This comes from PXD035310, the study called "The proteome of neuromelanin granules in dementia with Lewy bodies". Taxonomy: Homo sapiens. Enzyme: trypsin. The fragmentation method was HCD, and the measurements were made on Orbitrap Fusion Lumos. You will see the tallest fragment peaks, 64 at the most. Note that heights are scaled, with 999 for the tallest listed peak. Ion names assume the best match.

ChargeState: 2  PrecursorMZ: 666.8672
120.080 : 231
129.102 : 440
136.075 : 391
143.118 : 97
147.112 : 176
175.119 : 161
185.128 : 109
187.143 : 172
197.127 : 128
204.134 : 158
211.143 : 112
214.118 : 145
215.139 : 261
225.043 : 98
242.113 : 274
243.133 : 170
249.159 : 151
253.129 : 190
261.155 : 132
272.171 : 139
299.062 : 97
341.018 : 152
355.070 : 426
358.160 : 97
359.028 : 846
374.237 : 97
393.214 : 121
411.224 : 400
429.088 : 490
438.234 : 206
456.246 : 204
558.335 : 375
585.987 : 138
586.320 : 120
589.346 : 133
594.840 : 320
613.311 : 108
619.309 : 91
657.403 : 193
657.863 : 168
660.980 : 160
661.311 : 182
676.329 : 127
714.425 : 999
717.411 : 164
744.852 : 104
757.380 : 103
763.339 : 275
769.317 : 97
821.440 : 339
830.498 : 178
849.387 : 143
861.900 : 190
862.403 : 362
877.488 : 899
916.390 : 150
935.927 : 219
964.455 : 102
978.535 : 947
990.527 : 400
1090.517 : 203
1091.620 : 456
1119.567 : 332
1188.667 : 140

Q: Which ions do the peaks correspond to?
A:
ion	m/z
y1 +R	175.119
y5	558.335
y6 +V	657.403
y7 +G	714.425
y8 +Y	877.488
y9 +T	978.535
y10 +L	1091.620
y11 +P	1188.667
y11(2+)	594.840
b2 +(+57.02)-SP	242.113
b4 +LT	456.246
b5 +Y	619.309
b6 +G	676.329
b4-H2O	438.234
b7-H2O	757.380
a2	214.118
prec-H2O(2+)	657.863
LT-CO internal	187.143
LT-H2O internal	197.127
PL internal	211.143
LT internal	215.139
imm Y	136.075

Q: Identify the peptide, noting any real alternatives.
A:
1. (+57.02)-SPLTYGVGVLNR - good, 85%

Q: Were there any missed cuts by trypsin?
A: No site was missed.

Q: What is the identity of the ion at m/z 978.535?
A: The peak at m/z 978.535 is y9: the last 9 residues (TYGVGVLNR), charge 1+.